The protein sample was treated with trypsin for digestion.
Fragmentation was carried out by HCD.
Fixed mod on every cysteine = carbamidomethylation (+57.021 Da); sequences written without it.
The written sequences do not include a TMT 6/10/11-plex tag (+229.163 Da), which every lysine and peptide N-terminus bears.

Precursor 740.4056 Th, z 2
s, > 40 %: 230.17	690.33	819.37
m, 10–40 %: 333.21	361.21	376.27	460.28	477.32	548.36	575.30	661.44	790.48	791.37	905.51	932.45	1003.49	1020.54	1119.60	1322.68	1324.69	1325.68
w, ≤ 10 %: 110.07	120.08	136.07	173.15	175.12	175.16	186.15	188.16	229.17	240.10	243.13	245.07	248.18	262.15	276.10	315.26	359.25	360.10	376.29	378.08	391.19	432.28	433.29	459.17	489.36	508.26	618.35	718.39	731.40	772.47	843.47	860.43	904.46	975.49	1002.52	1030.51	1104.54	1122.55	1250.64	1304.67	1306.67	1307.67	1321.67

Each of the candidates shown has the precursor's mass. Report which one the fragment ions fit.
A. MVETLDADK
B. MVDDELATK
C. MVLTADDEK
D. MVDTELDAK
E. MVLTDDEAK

Answer: B (MVDDELATK). Count of matched b and y ions: 6 for A, 16 for B, 7 for C, 8 for D and 7 for E.

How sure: almost certain
Ions assigned:
230.17  cleaved tag
690.33  b4
819.37  b5
361.21  b1
376.27  y1
575.30  b3
932.45  b6
477.32  y2
548.36  y3
1003.49  b7
333.21  a1
790.48  y5
1020.54  y7
905.51  y6
460.28  b2
661.44  y4
1119.60  y8
791.37  a5
904.46  a6
1104.54  b8
772.47  y5-H2O
731.40  precursor-H2O(2+)
360.10  internal DDE
432.28  a2
975.49  a7
1002.52  y7-H2O
459.17  internal VDDE
245.07  internal DE
243.13  internal EL
359.25  y1-NH3